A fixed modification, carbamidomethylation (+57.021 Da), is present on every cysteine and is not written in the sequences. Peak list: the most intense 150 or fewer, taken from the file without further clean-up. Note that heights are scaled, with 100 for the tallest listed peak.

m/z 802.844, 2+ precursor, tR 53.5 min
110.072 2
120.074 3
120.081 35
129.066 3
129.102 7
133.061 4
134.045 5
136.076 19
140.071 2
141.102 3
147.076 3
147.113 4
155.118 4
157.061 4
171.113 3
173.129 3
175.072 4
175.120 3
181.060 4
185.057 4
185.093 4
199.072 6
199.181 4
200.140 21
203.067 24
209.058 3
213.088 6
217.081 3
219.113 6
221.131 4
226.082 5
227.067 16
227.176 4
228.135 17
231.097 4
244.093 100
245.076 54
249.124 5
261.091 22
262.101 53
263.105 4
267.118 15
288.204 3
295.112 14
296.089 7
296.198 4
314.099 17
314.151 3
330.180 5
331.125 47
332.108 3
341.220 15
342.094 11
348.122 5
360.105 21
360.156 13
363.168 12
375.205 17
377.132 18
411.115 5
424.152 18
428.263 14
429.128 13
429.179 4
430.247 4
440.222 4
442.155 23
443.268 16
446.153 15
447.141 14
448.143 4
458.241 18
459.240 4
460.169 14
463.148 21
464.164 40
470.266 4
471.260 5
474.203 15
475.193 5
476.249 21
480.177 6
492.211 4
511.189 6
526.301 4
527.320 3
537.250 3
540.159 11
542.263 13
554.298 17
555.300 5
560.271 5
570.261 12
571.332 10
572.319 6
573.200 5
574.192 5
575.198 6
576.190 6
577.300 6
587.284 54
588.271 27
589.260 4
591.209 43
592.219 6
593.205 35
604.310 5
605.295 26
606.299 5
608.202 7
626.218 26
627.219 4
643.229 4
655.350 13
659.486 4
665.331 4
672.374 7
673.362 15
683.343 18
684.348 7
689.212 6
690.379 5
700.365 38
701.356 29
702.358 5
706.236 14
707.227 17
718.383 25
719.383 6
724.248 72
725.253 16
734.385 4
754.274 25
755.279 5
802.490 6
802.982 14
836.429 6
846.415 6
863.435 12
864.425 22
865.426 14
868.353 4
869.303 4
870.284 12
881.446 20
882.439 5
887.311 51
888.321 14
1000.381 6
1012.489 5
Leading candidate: ETFNLLYMESDQD
Estimated probability: 99%
Calculated mass: 1603.6712 Da
Observed mass: 1603.673 Da
Order taken from the database: E1-T2, F3-N4
Labelled peaks:
120.081: imm. F
134.045: y1
136.076: imm. Y
175.072: int SD-CO
185.057: int SD-H2O
199.072: int ES-H2O
199.181: int LL-CO
200.140: int NL-CO
203.067: int SD
213.088: b2-H2O
217.081: int ES
221.131: int TF-CO
227.176: int LL
228.135: int NL
231.097: b2
244.093: y2-H2O
245.076: y2-NH3
249.124: int TF
261.091: int ME
262.101: y2
263.105: y2 M+1
267.118: int YM-CO
295.112: int YM
314.099: int ESD-H2O
331.125: int SDQ
332.108: int ESD
341.220: int NLL
348.122: int MES
360.105: y3-NH3
360.156: b3-H2O
363.168: int TFN
375.205: int FNL
377.132: y3
424.152: int YME
446.153: y4-H2O
447.141: y4-NH3
448.143: y4-NH3 M+1
460.169: int ESDQ
463.148: int MESD
464.164: y4
474.203: b4-H2O
476.249: int TFNL
492.211: b4
511.189: int YMES
575.198: y5-H2O
577.300: a5
587.284: b5-H2O
588.271: b5-NH3
593.205: y5
605.295: b5
606.299: b5 M+1
700.365: b6-H2O
701.356: b6-NH3
702.358: b6-NH3 M+1
706.236: y6-H2O
707.227: y6-NH3
718.383: b6
719.383: b6 M+1
724.248: y6
725.253: y6 M+1
863.435: b7-H2O
864.425: b7-NH3
865.426: b7-NH3 M+1
869.303: y7-H2O
870.284: y7-NH3
881.446: b7
887.311: y7
888.321: y7 M+1
1012.489: b8

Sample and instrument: Origin (species): Homo sapiens. Precursors were fragmented using HCD.